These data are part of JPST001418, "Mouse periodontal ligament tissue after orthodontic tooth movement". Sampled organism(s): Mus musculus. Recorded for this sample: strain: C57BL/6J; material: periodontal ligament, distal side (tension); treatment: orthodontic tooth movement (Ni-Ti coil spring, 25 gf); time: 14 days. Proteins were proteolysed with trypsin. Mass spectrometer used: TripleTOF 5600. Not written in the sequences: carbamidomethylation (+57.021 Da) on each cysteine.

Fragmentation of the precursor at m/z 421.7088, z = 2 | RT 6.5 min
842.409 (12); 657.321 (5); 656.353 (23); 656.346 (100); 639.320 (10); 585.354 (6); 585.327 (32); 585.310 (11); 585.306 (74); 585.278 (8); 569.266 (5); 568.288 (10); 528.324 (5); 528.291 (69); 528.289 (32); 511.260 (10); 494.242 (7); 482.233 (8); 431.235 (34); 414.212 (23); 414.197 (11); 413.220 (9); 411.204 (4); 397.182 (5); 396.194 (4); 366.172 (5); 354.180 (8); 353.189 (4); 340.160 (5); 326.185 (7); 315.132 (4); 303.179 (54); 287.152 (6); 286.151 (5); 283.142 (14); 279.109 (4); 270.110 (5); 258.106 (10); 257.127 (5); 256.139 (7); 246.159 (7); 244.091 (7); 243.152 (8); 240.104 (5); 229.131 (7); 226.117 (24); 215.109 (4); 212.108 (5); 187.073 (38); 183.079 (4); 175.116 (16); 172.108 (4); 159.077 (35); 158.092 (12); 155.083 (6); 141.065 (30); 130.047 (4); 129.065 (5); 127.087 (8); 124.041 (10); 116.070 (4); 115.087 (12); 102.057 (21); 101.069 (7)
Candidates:
1. GEAGPQGAR (high)
Mods: none; Molecular formula: C33H55N13O13; Theoretical neutral mass: 841.4042 Da; Bond coverage: 7 of 8; Protein match: Collagen alpha-1(I) chain (Col1a1, P11087); Observed mass: 841.403 Da
Labelled peaks: y_7 656.346; y_3 303.179; b_2 187.073; a_2 159.077; y_4 431.235; y_5 528.289; internal-PQ 226.117; y_4-NH3 414.212; y_1 175.116; internal-GPQ 283.142; prec 842.409; y_1-NH3 158.092; y_6 585.310; y_7-NH3 639.320; b_3 258.106; y_6-NH3 568.288; y_5-NH3 511.260; internal-GP-CO 127.087; y_2 246.159; y_5-NH3^2 256.139; y_2-NH3 229.131; internal-GP 155.083; internal-GPQG 340.160; internal-AG 129.065; y_3-NH3 286.151; b_4 315.132